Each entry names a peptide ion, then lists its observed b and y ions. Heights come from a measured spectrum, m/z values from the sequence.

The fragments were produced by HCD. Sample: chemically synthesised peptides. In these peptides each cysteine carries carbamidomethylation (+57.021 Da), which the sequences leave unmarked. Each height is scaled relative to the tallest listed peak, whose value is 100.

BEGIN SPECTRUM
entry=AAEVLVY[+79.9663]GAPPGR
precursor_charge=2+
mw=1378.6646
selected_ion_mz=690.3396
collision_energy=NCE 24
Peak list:
143.081 / 7 (b2)
175.119 / 2 (y1)
272.124 / 27 (b3)
329.193 / 6 (y3)
371.193 / 26 (b4)
426.246 / 100 (y4)
448.705 / 5 (y8(2+))
484.277 / 28 (b5)
497.283 / 5 (y5)
505.247 / 28 (y9(2+))
554.305 / 31 (y6)
554.781 / 7 (y10(2+))
583.345 / 15 (b6)
619.302 / 2 (y11(2+))
797.334 / 47 (y7)
826.375 / 9 (b7)
883.396 / 10 (b8)
896.403 / 54 (y8)
954.433 / 30 (b9)
1009.487 / 49 (y9)
1051.486 / 2 (b10)
1108.555 / 8 (y10)
END SPECTRUM

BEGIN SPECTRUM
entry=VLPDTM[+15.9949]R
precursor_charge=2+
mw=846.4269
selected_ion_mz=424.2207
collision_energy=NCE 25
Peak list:
213.160 / 16 (b2)
318.145 / 100 (y5(2+))
374.687 / 3 (y6(2+))
423.202 / 4 (y3)
538.229 / 4 (y4)
635.282 / 56 (y5)
END SPECTRUM

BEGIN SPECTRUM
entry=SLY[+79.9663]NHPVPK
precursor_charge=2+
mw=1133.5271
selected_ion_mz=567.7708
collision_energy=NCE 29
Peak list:
147.113 / 11 (y1)
201.123 / 14 (b2)
244.166 / 100 (y2)
343.234 / 3 (y3)
440.287 / 20 (y4)
444.153 / 7 (b3)
446.192 / 6 (b7(2+))
467.713 / 23 (y7(2+))
524.255 / 19 (y8(2+))
577.346 / 7 (y5)
691.389 / 13 (y6)
695.255 / 32 (b5)
792.308 / 8 (b6)
891.376 / 61 (b7)
934.418 / 51 (y7)
END SPECTRUM

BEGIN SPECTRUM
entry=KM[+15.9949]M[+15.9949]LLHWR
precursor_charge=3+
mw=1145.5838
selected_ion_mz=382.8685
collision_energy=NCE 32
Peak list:
175.119 / 36 (y1)
212.090 / 2 (b3(2+))
249.632 / 41 (y3(2+))
276.138 / 3 (b2)
306.174 / 10 (y4(2+))
361.198 / 84 (y2)
362.716 / 8 (y5(2+))
423.173 / 7 (b3)
436.234 / 6 (y6(2+))
498.257 / 100 (y3)
536.257 / 6 (b4)
611.341 / 37 (y4)
649.341 / 2 (b5)
724.425 / 22 (y5)
END SPECTRUM

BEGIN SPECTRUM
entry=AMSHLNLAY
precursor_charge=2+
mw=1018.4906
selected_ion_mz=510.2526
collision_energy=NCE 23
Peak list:
182.081 / 100 (y1)
203.085 / 1 (b2)
253.118 / 23 (y2)
327.655 / 1 (b6(2+))
366.202 / 2 (y3)
384.197 / 22 (b7(2+))
419.716 / 17 (b8(2+))
427.176 / 2 (b4)
540.260 / 4 (b5)
654.303 / 12 (b6)
767.387 / 55 (b7)
817.420 / 3 (y7)
838.424 / 80 (b8)
END SPECTRUM

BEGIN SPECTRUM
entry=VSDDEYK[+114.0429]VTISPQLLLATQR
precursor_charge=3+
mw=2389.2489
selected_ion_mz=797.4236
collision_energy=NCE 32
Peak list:
175.119 / 16 (y1)
187.108 / 15 (b2)
302.135 / 3 (b3)
303.178 / 6 (y2)
404.225 / 28 (y3)
417.162 / 8 (b4)
475.262 / 64 (y4)
520.317 / 34 (y9(2+))
546.204 / 11 (b5)
588.346 / 100 (y5)
701.430 / 94 (y6)
709.268 / 14 (b6)
814.515 / 80 (y7)
942.573 / 26 (y8)
951.405 / 19 (b7)
1039.626 / 97 (y9)
1050.474 / 11 (b8)
1126.658 / 50 (y10)
1151.521 / 8 (b9)
1239.742 / 12 (y11)
1264.606 / 6 (b10)
1340.790 / 15 (y12)
1351.638 / 5 (b11)
1439.858 / 5 (y13)
END SPECTRUM

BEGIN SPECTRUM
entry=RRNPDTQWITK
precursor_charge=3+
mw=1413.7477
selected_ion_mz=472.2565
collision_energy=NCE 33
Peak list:
147.113 / 38 (y1)
157.108 / 2 (b2(2+))
214.130 / 4 (b3(2+))
248.160 / 36 (y2)
320.170 / 63 (b5(2+))
361.245 / 2 (y3)
370.694 / 6 (b6(2+))
427.252 / 2 (b3)
434.723 / 86 (b7(2+))
527.763 / 100 (b8(2+))
547.324 / 3 (y4)
584.305 / 42 (b9(2+))
634.828 / 13 (b10(2+))
639.332 / 7 (b5)
776.430 / 6 (y6)
868.438 / 5 (b7)
1054.518 / 5 (b8)
END SPECTRUM

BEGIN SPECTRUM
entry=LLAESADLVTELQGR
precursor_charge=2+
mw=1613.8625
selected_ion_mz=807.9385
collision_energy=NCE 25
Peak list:
175.119 / 3 (y1)
227.175 / 56 (b2)
232.140 / 27 (y2)
298.213 / 28 (b3)
360.199 / 25 (y3)
427.255 / 21 (b4)
473.283 / 26 (y4)
514.287 / 8 (b5)
585.324 / 10 (b6)
594.815 / 2 (y11(2+))
602.326 / 24 (y5)
659.336 / 4 (y12(2+))
694.854 / 15 (y13(2+))
700.351 / 21 (b7)
703.373 / 100 (y6)
751.396 / 3 (y14(2+))
802.442 / 64 (y7)
813.435 / 15 (b8)
912.504 / 13 (b9)
915.526 / 25 (y8)
1013.551 / 4 (b10)
1030.553 / 44 (y9)
1101.590 / 28 (y10)
1142.594 / 3 (b11)
1188.622 / 46 (y11)
1255.678 / 3 (b12)
1317.664 / 20 (y12)
1383.737 / 2 (b13)
1388.702 / 34 (y13)
END SPECTRUM

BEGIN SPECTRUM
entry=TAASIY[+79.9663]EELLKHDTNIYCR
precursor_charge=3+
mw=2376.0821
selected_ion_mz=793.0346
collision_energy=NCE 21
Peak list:
173.092 / 52 (b2)
244.129 / 35 (b3)
331.161 / 14 (b4)
444.245 / 8 (b5)
498.213 / 6 (y3)
539.740 / 13 (y8(2+))
603.788 / 15 (y9(2+))
660.330 / 10 (y10(2+))
716.872 / 10 (y11(2+))
725.340 / 4 (y5)
776.358 / 14 (b13(2+))
826.388 / 7 (y6)
845.914 / 15 (y13(2+))
940.445 / 6 (b16(2+))
941.415 / 10 (y7)
967.429 / 82 (y14(2+))
1023.971 / 39 (y15(2+))
1067.487 / 100 (y16(2+))
1103.006 / 92 (y17(2+))
END SPECTRUM

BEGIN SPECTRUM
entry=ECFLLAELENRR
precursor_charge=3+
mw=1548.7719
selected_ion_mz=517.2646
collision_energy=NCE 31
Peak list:
175.119 / 2 (y1)
223.135 / 2 (y3(2+))
290.081 / 6 (b2)
344.198 / 5 (y5(2+))
408.720 / 5 (y6(2+))
437.149 / 1 (b3)
444.238 / 41 (y7(2+))
500.780 / 79 (y8(2+))
557.322 / 59 (y9(2+))
630.857 / 100 (y10(2+))
710.872 / 8 (y11(2+))
END SPECTRUM